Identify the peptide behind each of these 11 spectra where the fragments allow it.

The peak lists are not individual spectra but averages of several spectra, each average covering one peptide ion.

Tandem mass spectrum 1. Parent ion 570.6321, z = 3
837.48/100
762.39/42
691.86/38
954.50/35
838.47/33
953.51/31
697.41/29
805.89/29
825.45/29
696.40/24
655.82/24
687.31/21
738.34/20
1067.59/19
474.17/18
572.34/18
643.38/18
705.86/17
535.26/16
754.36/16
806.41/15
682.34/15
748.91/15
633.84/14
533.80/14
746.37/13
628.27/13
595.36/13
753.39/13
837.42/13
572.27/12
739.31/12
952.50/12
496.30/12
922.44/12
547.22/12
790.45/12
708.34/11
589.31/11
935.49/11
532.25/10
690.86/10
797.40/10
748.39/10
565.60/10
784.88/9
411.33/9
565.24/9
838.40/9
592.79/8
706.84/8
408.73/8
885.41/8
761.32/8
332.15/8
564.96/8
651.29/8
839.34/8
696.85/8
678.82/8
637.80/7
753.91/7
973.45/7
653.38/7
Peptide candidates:
1. VTENAELQETVAHLR (confidence 0.99)
Formula: C72H120N22O26
Monoisotopic mass: 1708.8744 Da
Order not shown by the fragments: T2-E3, A5-E6, A12-R15
Fragment matches:
  496.30 y4+
  595.36 y5+
  696.40 y6+
  825.45 y7+
  953.51 y8+
  533.80 y9++
  633.84 y11++
  690.86 y12++
  805.89 y14++
  885.41 b8+
  935.49 y8-H2O+
  589.31 y10-H2O++
  682.34 y12-NH3++
  746.37 y13-H2O++
  797.40 y14-NH3++
  564.96 prec-NH3+++
  806.41 y14++ isotope
  954.50 y8+ isotope

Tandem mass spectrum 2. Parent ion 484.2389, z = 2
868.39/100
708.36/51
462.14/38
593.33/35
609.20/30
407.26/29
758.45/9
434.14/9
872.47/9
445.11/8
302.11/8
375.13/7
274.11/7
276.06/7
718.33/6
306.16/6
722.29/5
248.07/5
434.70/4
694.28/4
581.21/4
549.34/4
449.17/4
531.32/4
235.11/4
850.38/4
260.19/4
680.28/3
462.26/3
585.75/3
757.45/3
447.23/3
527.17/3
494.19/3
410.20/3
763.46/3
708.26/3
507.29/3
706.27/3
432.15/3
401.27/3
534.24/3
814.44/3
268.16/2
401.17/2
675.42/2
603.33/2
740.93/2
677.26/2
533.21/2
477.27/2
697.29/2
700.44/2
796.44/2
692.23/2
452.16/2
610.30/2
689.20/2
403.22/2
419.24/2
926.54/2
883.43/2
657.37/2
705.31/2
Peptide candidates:
1. VC[Carbamidomethyl]DWFLK (confidence 0.99)
Formula: C46H66N10O11S
Monoisotopic mass: 966.4633 Da
Order not shown by the fragments: L6-K7
Fragment matches:
  407.26 y3+
  593.33 y4+
  708.36 y5+
  868.39 y6+
  434.70 y6++
  375.13 b3+
  708.26 b5+
  850.38 y6-H2O+
  680.28 a5+
  274.11 internal DW-CO
  276.06 internal C[Carbamidomethyl]D
  302.11 internal DW
  447.23 internal WFL
  449.17 internal DWF
  462.14 internal C[Carbamidomethyl]DW
  609.20 internal C[Carbamidomethyl]DWF

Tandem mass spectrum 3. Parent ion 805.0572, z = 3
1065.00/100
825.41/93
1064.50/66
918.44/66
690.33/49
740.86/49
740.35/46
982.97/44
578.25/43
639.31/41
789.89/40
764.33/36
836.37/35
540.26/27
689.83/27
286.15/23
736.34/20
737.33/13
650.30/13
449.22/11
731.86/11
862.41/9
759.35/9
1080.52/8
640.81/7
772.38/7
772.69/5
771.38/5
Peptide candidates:
1. VWYEWAVTTPTPSPIHNSN[Deamidated]GR (confidence 0.70)
2. VWYEWAVTTPTPSPIHN[Deamidated]SNGR (confidence 0.15)
Fragment matches (best match):
  540.26 y10++
  639.31 y12++
  689.83 y13++
  740.35 y14++
  789.89 y15++
  825.41 y16++
  918.44 y17++
  982.97 y18++
  1064.50 y19++
  286.15 b2+
  578.25 b4+
  764.33 b5+
  736.34 a5+
  737.33 a5+ isotope
  740.86 y14++ isotope
  1065.00 y19++ isotope

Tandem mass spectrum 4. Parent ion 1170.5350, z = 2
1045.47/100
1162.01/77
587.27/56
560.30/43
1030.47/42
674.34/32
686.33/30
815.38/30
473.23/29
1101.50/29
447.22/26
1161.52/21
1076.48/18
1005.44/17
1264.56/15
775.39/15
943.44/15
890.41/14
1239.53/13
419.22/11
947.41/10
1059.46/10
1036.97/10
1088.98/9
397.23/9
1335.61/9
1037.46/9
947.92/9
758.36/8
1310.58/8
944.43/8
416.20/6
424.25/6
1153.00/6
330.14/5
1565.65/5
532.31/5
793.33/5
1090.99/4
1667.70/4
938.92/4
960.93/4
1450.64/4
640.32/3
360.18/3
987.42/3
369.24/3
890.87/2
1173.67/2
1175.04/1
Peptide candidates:
1. YSPVLNTDDAYASQEVNGPDGK (confidence 0.99)
Formula: C100H150N26O39
Monoisotopic mass: 2339.0553 Da
Order not shown by the fragments: P3-V4, P19-K22
Fragment matches:
  416.20 y4+
  473.23 y5+
  587.27 y6+
  686.33 y7+
  815.38 y8+
  943.44 y9+
  1030.47 y10+
  1101.50 y11+
  1264.56 y12+
  1335.61 y13+
  1450.64 y14+
  1565.65 y15+
  890.87 y17++
  947.41 y18++
  1045.47 y20++
  1088.98 y21++
  447.22 b4+
  560.30 b5+
  674.34 b6+
  775.39 b7+
  890.41 b8+
  1005.44 b9+
  1076.48 b10+
  1239.53 b11+
  1310.58 b12+
  330.14 b3-H2O+
  758.36 b7-NH3+
  987.42 b9-H2O+
  1059.46 b10-NH3+
  419.22 a4+
  532.31 a5+
  1161.52 prec-H2O++
  1162.01 prec-NH3++
  397.23 internal SPVL
  424.25 internal PVLN
  640.32 internal PVLNTD
  944.43 y9+ isotope
  947.92 y18++ isotope

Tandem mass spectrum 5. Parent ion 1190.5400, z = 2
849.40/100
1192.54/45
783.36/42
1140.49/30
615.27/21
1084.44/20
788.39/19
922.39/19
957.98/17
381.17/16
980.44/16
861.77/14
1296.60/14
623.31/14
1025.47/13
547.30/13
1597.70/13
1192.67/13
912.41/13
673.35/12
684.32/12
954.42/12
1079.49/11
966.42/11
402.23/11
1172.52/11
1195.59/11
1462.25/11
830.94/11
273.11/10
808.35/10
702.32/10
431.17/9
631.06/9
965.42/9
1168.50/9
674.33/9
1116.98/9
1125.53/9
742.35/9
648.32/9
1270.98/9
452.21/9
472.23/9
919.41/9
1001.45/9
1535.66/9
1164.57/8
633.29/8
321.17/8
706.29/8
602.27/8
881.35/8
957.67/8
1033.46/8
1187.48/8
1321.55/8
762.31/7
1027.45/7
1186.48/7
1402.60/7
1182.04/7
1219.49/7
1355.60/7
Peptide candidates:
1. VNYTEAENYTAVNQPAYAFTN (confidence 0.90)
Formula: C106H150N26O37
Monoisotopic mass: 2379.0655 Da
Order not shown by the fragments: V1-Y9, A11-V12, N13-Q14, P15-A16, F19-N21
Fragment matches:
  381.17 y3+
  452.21 y4+
  615.27 y5+
  783.36 y7+
  1025.47 y9+
  1195.59 y11+
  1296.60 y12+
  1084.44 b9+
  1355.60 b12+
  1597.70 b14+
  1168.50 b10-NH3+
  1182.04 prec-NH3++
  431.17 internal TEAE

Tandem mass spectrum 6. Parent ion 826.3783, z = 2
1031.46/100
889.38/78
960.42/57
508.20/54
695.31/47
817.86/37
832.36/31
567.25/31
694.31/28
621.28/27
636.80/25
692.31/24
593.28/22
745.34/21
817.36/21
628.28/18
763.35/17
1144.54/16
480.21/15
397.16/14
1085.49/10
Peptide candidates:
1. YTDQIAAGHQSSSMR (confidence 0.99)
Formula: C67H106N22O25S
Monoisotopic mass: 1650.7420 Da
Order not shown by the fragments: Y1-T2, S12-R15
Fragment matches:
  480.21 y4+
  567.25 y5+
  695.31 y6+
  832.36 y7+
  889.38 y8+
  960.42 y9+
  1031.46 y10+
  1144.54 y11+
  636.80 y12++
  694.31 y13++
  508.20 b4+
  621.28 b5+
  692.31 b6+
  763.35 b7+
  1085.49 b10+
  628.28 y12-NH3++
  745.34 b7-H2O+
  593.28 a5+
  817.36 prec-H2O++
  817.86 prec-NH3++

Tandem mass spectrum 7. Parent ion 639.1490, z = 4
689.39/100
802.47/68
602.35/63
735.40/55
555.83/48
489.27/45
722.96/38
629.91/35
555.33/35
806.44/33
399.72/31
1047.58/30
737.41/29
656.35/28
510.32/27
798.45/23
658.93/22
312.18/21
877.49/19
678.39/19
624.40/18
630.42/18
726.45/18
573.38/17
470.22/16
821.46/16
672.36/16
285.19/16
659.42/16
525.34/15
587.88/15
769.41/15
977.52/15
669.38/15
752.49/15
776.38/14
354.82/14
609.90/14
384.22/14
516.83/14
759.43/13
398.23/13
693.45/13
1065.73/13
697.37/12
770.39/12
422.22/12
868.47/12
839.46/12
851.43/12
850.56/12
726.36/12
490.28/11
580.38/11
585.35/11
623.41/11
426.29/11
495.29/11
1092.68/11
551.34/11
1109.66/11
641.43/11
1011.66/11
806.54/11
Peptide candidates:
1. VPITVIKPIALLGEPPLLSISNLR (confidence 0.90)
Formula: C120H209N29O31
Monoisotopic mass: 2552.5669 Da
Order not shown by the fragments: V1-V5, K7-A10, G13-E14, P15-L17, S21-R24
Fragment matches:
  489.27 y4+
  602.35 y5+
  689.39 y6+
  802.47 y7+
  1109.66 y10+
  555.33 y10++
  510.32 b5+
  623.41 b6+
  516.83 b10++
  573.38 b11++
  629.91 b12++
  722.96 b14++
  672.36 y6-NH3+
  312.18 internal PIT
  630.42 b12++ isotope

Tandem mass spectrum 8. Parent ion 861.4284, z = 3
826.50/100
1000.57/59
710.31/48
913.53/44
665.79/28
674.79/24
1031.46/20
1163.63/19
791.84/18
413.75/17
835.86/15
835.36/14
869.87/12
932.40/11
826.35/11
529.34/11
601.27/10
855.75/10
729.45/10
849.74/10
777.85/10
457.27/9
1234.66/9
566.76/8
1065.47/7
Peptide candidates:
1. YAIHC[Carbamidomethyl]TWVTSEAYSSPSIVLAAR (confidence 0.90)
Formula: C116H176N30O35S
Monoisotopic mass: 2581.2635 Da
Order not shown by the fragments: Y1-W7, S10-E11, S17-I18, V19-R23
Fragment matches:
  529.34 y5+
  729.45 y7+
  826.50 y8+
  413.75 y8++
  913.53 y9+
  457.27 y9++
  1000.57 y10+
  1163.63 y11+
  1234.66 y12+
  932.40 b7+
  1031.46 b8+
  566.76 b9++
  674.79 b11++
  710.31 b12++
  791.84 b13++
  835.36 b14++
  601.27 b10-H2O++
  665.79 b11-H2O++
  826.35 b14-H2O++
  869.87 b15-H2O++
  855.75 prec-NH3+++
  835.86 b14++ isotope

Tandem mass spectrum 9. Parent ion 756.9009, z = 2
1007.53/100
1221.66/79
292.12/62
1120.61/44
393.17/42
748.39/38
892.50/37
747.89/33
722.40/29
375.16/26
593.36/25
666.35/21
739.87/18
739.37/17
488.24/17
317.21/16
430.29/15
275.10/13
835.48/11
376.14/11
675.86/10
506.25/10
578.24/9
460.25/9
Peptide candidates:
1. YQTLN[Deamidated]GIEYLLGK (confidence 0.99)
Formula: C70H109N15O22
Monoisotopic mass: 1511.7872 Da
Order not shown by the fragments: Y1-Q2, L11-K13
Fragment matches:
  317.21 y3+
  430.29 y4+
  593.36 y5+
  722.40 y6+
  835.48 y7+
  892.50 y8+
  1007.53 y9+
  1120.61 y10+
  1221.66 y11+
  292.12 b2+
  393.17 b3+
  506.25 b4+
  666.35 y12-H2O++
  275.10 b2-NH3+
  375.16 b3-H2O+
  376.14 b3-NH3+
  488.24 b4-H2O+
  747.89 prec-H2O++
  748.39 prec-H2O++ isotope

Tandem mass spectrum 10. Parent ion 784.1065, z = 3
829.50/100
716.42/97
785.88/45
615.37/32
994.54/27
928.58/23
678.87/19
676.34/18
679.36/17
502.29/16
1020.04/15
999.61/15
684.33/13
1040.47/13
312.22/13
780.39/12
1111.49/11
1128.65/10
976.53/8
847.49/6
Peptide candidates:
1. VLVPIANGTEPMEAVITIDVLR (confidence 0.90)
Formula: C105H180N26O32S
Monoisotopic mass: 2349.2978 Da
Order not shown by the fragments: V1-V3, P4-E10, P11-M12, D19-R22
Fragment matches:
  502.29 y4+
  615.37 y5+
  716.42 y6+
  829.50 y7+
  928.58 y8+
  999.61 y9+
  1128.65 y10+
  678.87 y12++
  1020.04 y19++
  312.22 b3+
  994.54 b10+
  847.49 b9-H2O+
  976.53 b10-H2O+
  679.36 y12++ isotope

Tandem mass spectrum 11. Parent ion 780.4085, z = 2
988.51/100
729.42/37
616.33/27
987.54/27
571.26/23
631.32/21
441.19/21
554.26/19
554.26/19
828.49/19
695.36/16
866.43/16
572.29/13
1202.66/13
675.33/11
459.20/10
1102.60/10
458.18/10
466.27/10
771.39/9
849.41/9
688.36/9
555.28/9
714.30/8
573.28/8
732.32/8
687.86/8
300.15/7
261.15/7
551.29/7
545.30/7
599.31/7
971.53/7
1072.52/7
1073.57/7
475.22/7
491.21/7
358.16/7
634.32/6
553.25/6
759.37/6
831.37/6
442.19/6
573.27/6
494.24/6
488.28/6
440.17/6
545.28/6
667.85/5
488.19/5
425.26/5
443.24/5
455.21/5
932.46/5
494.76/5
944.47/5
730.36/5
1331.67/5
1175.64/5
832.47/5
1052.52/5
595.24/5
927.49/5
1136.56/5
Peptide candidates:
1. VEETIC[Carbamidomethyl]VLQELAR (confidence 0.99)
Formula: C66H114N18O23S
Monoisotopic mass: 1558.8025 Da
Order not shown by the fragments: V1-E2, E10-R13
Fragment matches:
  488.28 y4+
  616.33 y5+
  729.42 y6+
  828.49 y7+
  988.51 y8+
  494.76 y8++
  551.29 y9++
  1202.66 y10+
  1331.67 y11+
  358.16 b3+
  459.20 b4+
  572.29 b5+
  732.32 b6+
  831.37 b7+
  944.47 b8+
  1072.52 b9+
  599.31 y5-NH3+
  441.19 b4-H2O+
  554.26 b5-H2O+
  714.30 b6-H2O+
  771.39 prec-H2O++
  573.28 b5+ isotope

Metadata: This one is from Zea mays. Spectra were acquired by CID fragmentation.